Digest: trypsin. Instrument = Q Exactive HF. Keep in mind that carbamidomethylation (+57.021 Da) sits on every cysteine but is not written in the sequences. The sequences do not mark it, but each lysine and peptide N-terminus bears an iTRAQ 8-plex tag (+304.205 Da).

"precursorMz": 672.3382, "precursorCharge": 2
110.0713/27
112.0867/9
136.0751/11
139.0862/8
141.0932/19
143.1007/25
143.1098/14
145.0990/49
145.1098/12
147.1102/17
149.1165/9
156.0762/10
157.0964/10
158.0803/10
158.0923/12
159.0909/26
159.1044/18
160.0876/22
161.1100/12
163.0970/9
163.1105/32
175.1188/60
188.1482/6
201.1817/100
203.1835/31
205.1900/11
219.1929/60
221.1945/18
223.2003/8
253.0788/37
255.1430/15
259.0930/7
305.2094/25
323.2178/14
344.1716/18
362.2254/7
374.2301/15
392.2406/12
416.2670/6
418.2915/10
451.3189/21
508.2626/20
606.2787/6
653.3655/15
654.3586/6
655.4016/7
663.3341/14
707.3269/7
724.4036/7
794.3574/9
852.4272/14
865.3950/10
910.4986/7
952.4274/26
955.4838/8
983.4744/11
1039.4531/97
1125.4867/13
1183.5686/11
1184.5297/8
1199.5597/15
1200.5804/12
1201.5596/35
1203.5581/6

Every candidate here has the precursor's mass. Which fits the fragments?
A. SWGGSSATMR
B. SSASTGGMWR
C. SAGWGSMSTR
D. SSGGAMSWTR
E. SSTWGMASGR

B.

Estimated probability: 99%
Fragment ions: {"R-NH3 immonium": 112.0867, "y1-NH3": 158.0923, "W immonium": 159.0909, "y1": 175.1188, "cleaved tag": 305.2094, "y2-NH3": 344.1716, "b1": 392.2406, "y5": 606.2787, "precursor-H2O++": 663.3341, "y6": 707.3269, "y7": 794.3574, "b7": 852.4272, "y8": 865.3950, "y9": 952.4274, "a8": 955.4838, "b8": 983.4744}